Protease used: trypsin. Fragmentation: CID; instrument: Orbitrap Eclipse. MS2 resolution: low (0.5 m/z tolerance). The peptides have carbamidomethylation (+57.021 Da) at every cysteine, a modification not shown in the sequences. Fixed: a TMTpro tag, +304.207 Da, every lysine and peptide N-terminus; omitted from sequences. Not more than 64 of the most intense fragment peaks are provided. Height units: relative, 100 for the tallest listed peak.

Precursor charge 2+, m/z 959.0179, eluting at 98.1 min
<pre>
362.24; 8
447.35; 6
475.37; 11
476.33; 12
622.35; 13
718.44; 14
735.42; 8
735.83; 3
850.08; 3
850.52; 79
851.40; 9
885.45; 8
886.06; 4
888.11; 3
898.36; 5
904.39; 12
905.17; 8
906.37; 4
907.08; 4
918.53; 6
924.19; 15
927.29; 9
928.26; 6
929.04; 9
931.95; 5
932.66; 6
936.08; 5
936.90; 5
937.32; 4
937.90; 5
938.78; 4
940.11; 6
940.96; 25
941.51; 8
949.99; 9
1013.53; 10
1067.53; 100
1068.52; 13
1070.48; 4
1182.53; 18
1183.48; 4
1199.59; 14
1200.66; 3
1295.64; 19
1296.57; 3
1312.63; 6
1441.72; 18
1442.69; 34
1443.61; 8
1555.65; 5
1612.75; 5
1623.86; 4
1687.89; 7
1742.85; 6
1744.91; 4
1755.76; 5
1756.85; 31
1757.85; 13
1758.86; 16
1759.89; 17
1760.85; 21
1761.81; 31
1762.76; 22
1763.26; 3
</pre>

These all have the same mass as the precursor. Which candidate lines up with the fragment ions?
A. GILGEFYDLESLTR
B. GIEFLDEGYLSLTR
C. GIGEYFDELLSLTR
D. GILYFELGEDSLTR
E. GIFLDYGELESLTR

E fits best.

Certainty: near certain
What each peak is: b1 at 362.24, a2 at 447.35, b2 at 475.37, y4 at 476.33, b3 at 622.35, y6 at 718.44, b4 at 735.42, b5 at 850.52, b5+i at 851.40, y8 at 904.39, precursor-H2O(2+) at 949.99, b6 at 1013.53, y9 at 1067.53, y9+i at 1068.52, b7 at 1070.48, y10 at 1182.53, y10+i at 1183.48, b8 at 1199.59, b8+i at 1200.66, y11 at 1295.64, y11+i at 1296.57, b9 at 1312.63, b10 at 1441.72, y12 at 1442.69, y12+i at 1443.61, y13 at 1555.65, b12-H2O at 1623.86, b13 at 1742.85